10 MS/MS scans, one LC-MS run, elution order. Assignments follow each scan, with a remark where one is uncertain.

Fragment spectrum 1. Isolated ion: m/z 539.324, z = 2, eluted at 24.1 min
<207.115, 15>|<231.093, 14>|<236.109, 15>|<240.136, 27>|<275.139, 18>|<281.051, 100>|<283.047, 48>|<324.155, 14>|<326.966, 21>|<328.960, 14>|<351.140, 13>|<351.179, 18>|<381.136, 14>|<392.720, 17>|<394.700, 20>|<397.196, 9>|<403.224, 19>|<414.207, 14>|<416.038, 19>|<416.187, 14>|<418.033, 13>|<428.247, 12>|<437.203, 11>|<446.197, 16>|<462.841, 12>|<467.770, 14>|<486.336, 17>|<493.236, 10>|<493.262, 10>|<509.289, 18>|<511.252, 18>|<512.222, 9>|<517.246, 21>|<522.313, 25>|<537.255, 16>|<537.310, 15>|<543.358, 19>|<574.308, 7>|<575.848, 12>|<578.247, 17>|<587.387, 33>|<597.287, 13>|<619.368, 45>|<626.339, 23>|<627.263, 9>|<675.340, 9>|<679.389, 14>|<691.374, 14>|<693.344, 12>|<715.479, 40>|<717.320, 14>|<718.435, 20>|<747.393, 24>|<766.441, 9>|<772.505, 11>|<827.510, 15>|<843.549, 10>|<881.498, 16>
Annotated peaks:
a2+ 207.115
y4+ 486.336
b5-H2O+ 574.308
y5+ 587.387
b6+ 691.374
y6+ 715.479
y7+ 843.549
Best candidate: SFQKTVVLR
ID confidence: strong
Backbone bonds with an ion: 5 of 8

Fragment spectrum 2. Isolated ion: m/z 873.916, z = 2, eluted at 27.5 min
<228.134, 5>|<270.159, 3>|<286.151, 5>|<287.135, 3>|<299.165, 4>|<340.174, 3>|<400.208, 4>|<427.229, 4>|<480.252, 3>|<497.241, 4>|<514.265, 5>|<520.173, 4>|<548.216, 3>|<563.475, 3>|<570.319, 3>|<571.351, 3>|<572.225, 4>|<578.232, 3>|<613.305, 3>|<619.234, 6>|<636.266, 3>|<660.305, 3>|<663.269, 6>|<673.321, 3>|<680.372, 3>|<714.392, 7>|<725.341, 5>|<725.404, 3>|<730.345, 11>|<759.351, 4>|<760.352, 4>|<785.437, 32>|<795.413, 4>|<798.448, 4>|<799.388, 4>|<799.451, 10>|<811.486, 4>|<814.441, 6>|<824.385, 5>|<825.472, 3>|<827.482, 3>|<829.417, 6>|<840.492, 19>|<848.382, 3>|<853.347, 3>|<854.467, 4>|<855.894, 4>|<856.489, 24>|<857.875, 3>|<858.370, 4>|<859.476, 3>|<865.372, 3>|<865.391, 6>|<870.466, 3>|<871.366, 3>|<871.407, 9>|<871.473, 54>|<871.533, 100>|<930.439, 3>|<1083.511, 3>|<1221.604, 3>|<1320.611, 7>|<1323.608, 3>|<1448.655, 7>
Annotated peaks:
b2+ 228.134
b4+ 427.229
b5-NH3+ 497.241
b5+ 514.265
y7+ 673.321
y8+ 730.345
y16++ 760.352
y9+ 829.417
precursor-NH3++ 865.391
y14+ 1320.611
y15+ 1448.655
Best candidate: NLAQSN(+0.98)STTVGGTGPADR
ID confidence: moderate

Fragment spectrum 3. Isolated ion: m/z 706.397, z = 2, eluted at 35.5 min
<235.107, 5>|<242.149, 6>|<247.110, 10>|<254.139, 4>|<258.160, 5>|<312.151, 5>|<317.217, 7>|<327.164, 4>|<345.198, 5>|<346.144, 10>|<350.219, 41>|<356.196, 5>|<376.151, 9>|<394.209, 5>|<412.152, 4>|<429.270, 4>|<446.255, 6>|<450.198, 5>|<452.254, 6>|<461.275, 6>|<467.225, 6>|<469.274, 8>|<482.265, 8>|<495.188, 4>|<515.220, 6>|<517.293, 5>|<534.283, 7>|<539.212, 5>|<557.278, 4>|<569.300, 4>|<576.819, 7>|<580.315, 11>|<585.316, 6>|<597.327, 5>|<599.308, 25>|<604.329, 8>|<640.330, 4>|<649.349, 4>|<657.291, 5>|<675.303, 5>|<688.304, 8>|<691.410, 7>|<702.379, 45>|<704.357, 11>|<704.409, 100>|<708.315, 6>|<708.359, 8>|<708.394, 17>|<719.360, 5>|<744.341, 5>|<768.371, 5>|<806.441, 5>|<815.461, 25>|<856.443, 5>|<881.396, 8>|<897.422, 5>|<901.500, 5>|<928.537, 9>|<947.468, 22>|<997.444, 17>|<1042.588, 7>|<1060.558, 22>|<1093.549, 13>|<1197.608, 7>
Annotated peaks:
b3+ 242.149
b4+ 356.196
b6-NH3+ 467.225
b7-NH3+ 580.315
b7+ 597.327
y6+ 702.379
y7+ 815.461
y8+ 928.537
Best candidate: IGANGAIIAAC(+57.02)KPR
ID confidence: moderate

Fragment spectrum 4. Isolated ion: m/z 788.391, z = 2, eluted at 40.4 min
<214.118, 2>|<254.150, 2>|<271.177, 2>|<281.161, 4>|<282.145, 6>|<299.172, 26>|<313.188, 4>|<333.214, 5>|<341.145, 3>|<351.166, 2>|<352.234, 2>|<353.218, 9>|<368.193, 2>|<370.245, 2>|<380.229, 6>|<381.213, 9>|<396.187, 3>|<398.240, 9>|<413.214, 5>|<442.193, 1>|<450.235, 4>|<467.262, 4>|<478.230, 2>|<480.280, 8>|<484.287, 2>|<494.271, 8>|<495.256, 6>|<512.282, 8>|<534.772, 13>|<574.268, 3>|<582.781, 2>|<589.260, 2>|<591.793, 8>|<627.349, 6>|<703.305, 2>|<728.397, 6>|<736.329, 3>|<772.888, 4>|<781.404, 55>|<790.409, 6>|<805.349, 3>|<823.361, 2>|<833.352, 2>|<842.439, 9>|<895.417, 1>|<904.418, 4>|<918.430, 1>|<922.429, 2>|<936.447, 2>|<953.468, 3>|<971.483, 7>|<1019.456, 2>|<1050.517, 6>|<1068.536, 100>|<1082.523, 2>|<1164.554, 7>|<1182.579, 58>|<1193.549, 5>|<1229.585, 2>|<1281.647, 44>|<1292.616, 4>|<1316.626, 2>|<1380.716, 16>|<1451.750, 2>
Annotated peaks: no assignments
Best candidate: no peptide assigned

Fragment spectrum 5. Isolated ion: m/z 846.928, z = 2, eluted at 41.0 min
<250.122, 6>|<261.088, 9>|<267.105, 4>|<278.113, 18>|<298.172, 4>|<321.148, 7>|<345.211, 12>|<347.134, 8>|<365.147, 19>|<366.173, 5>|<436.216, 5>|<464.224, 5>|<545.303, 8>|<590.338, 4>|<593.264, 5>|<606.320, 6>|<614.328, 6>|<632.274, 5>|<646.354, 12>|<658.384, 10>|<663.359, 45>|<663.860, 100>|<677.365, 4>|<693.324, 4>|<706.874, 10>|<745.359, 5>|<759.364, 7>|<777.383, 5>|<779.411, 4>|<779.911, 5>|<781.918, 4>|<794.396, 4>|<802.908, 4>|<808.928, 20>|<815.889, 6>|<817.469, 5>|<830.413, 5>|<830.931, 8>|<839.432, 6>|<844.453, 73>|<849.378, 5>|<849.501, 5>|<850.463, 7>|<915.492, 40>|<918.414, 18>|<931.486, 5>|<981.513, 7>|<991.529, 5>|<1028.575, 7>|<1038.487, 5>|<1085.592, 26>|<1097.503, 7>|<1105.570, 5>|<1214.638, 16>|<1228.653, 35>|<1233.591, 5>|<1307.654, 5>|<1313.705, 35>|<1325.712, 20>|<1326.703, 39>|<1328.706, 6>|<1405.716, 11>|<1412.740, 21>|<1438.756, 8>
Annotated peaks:
b2-NH3+ 261.088
b2+ 278.113
y3+ 345.211
b3-H2O+ 347.134
b3+ 365.147
y12-NH3++ 606.320
y6+ 646.354
y13++ 663.359
y13++ iso1 663.860
y14++ 706.874
b7+ 759.364
y9+ 931.486
y12+ 1228.653
y13+ 1325.712
y14+ 1412.740
Best candidate: NYSPPSIDAVGPFPTK via the M+3 peak
ID confidence: moderate

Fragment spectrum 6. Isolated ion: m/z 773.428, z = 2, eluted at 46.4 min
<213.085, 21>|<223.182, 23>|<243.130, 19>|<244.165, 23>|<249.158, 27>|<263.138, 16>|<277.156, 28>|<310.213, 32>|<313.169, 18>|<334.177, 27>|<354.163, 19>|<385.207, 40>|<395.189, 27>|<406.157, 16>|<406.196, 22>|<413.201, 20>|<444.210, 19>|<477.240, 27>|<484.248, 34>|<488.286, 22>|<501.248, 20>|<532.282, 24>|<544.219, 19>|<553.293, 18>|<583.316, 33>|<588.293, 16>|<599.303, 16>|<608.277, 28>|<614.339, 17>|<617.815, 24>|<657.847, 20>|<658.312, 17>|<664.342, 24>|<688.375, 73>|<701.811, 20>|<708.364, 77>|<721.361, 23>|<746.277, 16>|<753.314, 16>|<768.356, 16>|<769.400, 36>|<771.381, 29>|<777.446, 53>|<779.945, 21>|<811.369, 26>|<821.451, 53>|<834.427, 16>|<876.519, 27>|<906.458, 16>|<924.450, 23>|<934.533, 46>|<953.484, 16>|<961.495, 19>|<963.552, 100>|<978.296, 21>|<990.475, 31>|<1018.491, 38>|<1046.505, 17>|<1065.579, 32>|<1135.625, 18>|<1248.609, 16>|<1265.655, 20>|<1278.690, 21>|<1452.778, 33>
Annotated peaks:
y2+ 244.165
LPDS internal 413.201
b6+ 583.316
PDSISV internal 599.303
y13++ 688.375
b8+ 769.400
y7+ 777.446
y8+ 876.519
y9+ 963.552
y12+ 1278.690
Best candidate: GLPDSISVYSVALPK
ID confidence: moderate

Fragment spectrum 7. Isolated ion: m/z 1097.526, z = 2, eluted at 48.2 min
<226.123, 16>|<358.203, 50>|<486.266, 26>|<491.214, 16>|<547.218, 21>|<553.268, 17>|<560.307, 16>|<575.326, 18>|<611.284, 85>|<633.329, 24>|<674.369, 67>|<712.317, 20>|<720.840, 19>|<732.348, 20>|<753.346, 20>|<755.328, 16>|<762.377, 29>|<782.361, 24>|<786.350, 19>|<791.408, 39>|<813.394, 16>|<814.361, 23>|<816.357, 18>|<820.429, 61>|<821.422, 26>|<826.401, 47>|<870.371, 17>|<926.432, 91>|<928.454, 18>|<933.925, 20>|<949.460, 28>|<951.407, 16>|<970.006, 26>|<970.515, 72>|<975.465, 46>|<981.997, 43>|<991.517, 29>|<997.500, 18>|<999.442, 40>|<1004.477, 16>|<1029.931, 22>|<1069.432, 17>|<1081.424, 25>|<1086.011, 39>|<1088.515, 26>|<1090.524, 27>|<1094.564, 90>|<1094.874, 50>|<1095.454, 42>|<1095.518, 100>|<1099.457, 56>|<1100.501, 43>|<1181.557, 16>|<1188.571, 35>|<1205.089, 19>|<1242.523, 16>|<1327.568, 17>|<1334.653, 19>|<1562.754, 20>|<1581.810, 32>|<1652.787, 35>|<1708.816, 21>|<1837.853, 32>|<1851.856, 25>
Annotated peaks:
b3-H2O+ 226.123
y3+ 358.203
y4+ 486.266
y5+ 633.329
y6+ 762.377
y15++ 926.432
precursor-H2O++ 1088.515
y10+ 1327.568
b15+ 1708.816
y15+ 1851.856
Best candidate: GVSVPALDKDC(+47.98)LWEFQPNK
ID confidence: very weak

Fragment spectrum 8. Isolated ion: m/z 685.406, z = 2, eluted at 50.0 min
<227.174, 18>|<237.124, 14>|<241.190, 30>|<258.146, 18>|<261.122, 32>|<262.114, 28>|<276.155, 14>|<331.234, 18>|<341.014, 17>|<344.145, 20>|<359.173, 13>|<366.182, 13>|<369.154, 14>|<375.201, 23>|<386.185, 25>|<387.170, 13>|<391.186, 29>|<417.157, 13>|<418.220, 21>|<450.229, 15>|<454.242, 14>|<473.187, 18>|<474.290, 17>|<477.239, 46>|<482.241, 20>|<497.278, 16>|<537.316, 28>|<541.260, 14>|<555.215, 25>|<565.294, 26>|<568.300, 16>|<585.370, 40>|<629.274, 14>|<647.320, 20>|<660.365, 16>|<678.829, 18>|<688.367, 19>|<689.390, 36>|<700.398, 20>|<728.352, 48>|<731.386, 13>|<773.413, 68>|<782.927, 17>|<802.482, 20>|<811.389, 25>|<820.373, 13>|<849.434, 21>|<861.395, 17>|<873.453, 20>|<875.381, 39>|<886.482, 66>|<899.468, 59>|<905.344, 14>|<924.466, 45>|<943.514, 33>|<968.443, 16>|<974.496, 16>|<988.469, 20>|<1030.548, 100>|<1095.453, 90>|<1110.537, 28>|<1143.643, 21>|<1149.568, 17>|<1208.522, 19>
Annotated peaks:
b2+ 227.174
y7+ 773.413
y8+ 886.482
y9+ 943.514
y10+ 1030.548
y11+ 1143.643
Best candidate: LLISGIGALIEDR
ID confidence: moderate

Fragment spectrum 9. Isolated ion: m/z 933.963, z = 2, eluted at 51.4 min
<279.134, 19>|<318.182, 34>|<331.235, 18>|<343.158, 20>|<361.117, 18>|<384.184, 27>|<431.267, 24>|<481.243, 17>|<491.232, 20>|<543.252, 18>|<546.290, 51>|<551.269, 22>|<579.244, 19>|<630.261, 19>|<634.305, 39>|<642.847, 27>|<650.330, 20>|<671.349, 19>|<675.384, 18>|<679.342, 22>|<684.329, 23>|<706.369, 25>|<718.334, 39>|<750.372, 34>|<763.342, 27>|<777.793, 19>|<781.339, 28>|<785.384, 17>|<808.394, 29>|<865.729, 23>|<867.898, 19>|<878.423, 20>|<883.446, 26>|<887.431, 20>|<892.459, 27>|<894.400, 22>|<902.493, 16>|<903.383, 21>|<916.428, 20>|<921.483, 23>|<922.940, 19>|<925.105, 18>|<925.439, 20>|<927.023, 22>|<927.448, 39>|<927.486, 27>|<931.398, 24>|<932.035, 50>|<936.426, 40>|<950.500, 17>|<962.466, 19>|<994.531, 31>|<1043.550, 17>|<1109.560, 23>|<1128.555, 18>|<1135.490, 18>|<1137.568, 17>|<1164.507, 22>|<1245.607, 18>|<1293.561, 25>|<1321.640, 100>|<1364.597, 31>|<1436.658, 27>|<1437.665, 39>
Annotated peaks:
b3+ 318.182
b4+ 431.267
b5+ 546.290
y6+ 808.394
y7+ 921.483
y9+ 1109.560
y11+ 1321.640
y12+ 1436.658
y12+ iso1 1437.665
Best candidate: LFGIDPDSTIQYVENR
ID confidence: moderate

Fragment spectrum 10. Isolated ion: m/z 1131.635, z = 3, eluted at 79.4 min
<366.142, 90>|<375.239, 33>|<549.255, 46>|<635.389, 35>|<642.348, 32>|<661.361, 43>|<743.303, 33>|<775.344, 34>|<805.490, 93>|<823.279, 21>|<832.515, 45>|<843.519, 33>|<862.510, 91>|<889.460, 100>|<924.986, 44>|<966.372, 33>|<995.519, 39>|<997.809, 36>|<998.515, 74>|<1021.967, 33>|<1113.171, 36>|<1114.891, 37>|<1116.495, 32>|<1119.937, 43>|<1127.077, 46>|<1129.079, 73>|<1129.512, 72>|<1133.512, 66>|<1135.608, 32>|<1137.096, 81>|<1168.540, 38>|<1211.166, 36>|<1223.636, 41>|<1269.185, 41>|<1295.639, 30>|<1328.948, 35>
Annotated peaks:
y3+ 375.239
y5+ 635.389
b7+ 743.303
y7+ 805.490
y8+ 862.510
Best candidate: NAQEDQGSPILNLIGNLAFPVILIGGLFLLSR
ID confidence: weak

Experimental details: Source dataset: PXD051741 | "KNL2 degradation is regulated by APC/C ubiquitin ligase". The sample is from Arabidopsis thaliana. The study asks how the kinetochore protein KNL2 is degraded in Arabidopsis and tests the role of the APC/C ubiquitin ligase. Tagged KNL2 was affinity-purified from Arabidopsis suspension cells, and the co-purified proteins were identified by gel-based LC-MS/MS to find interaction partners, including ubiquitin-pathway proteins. Experimental condition: extract: IgG bead affinity purification, in-gel tryptic digest. Enzyme: trypsin. Instrument of acquisition: maXis.